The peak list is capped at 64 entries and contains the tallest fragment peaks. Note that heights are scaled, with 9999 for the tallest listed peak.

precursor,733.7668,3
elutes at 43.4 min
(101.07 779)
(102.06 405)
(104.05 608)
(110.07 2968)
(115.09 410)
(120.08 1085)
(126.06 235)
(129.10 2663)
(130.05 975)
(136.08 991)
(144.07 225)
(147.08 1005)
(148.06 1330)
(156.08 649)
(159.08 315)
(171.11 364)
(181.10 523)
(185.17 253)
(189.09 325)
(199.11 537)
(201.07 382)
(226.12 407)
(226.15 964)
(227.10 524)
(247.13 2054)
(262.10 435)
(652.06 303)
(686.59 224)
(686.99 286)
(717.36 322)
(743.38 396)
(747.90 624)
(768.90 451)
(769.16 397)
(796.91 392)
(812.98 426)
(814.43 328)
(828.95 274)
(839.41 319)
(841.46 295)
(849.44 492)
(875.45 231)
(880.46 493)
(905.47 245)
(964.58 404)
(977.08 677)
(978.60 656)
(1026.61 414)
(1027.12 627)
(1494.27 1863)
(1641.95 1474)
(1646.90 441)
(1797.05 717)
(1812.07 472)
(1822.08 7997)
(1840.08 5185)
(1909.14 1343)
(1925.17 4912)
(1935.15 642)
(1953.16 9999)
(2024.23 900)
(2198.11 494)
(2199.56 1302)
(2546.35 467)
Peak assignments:
  148.06 y1+
  247.13 y2+
  1840.08 b16+
  1953.16 b17+
  977.08 b17++
  1026.61 b18++
  130.05 y1-H2O+
  1822.08 b16-H2O+
  1935.15 b17-H2O+
  185.17 a2+
  1812.07 a16+
  1925.17 a17+
  101.07 imm. Q
  102.06 imm. E
  120.08 imm. F
ID: LVFLVLILKGVQC(cam)EVQLVE, probability 60%

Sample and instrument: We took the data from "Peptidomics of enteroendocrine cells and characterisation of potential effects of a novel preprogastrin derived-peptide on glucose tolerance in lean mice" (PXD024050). Sample species: Mus musculus. Protease treatment was omitted before the peptides were measured. Instrument of acquisition: Q Exactive.